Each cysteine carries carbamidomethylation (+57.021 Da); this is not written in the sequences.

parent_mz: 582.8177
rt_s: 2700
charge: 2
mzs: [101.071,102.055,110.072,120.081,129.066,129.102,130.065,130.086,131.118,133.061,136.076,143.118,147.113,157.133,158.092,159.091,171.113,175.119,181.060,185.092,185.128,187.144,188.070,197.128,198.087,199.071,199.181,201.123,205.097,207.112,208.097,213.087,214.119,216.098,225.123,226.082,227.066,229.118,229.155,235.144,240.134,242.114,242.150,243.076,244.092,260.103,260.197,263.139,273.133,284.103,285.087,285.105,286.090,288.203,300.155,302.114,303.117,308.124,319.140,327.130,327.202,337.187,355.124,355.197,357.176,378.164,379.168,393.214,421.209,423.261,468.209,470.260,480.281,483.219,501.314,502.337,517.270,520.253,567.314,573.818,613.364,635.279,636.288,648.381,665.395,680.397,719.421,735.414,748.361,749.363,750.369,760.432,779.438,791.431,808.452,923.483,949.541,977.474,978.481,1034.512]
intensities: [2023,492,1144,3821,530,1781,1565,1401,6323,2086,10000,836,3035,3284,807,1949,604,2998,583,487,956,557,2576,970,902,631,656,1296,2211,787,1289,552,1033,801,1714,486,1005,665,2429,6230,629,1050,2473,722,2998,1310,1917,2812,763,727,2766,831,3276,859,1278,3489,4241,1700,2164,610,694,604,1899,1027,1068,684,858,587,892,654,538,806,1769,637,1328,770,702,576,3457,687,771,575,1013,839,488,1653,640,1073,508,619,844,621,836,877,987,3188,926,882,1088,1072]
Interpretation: LQDQLSGYLK, 99%
Mods: none; Formula: C52H85N13O17; Theoretical neutral mass: 1163.6186 Da; Mass error: +1.9 ppm; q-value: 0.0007; Source protein: Sigma-24 (FecI-like) (Synpcc7942_1923, Q31LW6); Protein positions: 207-216; Order not fixed by the main ion series: L1-Q2
Fragment ions: imm Y (136.076), y5 (567.314), y8 (923.483), y1 (147.113), b2 (242.150), imm Q (101.071), y2 (260.197), y1-H2O (129.102), y4 (480.281), b2-NH3 (225.123), internal SGY (308.124), y6 (680.397), y1-NH3 (130.086), y9-NH3 (1034.512), b3 (357.176), y7 (808.452), internal LSGY (421.209), y7-NH3 (791.431), y9-H2O++ (517.270), y3 (423.261), b4-NH3 (468.209)

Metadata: Source organism: Synechococcus elongatus PCC 7942 = FACHB-805. Recorded for this sample: strain: PCC 7942; material: isolated thylakoid membranes; genotype: wild type; medium: BG11; treatment: growth light (40 µmol photons m-2 s-1); time: 14 days. The digesting enzyme was trypsin. Data were collected on Q Exactive.